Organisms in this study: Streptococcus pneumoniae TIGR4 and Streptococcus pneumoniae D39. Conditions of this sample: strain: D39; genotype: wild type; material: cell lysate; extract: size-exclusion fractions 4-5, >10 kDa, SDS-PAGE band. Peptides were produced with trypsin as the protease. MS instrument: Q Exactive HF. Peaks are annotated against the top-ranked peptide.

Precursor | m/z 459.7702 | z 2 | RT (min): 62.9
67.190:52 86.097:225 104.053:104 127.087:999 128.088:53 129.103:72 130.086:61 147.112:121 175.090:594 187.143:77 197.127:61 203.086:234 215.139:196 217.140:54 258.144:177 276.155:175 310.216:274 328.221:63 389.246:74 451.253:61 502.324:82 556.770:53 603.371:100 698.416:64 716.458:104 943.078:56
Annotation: a2 (175.09), b2 (203.09), L/I immonium (86.10), internal LT (215.14), y2-18 (258.14), y2 (276.16), y1 (147.11), y6 (716.46), M immonium (104.05), y5 (603.37), y4 (502.32), internal LT-28 (187.14), y3 (389.25), y1-18 (129.10), internal LTL (328.22), internal LT-18 (197.13), y1-17 (130.09), prec-17^2 (451.25)
Call: AMLTLIEK (0.99)
Modifications: none | Chemical formula: C41H75N9O12S | Calculated mass: 917.5256 Da | Bonds covered: 6 of 7 | Protein match: Adenylosuccinate lyase (purB, A0A0H2ZQC4) | Position in protein: 357-364 | Neutral mass: 917.526 Da | Order taken from the database: A1-M2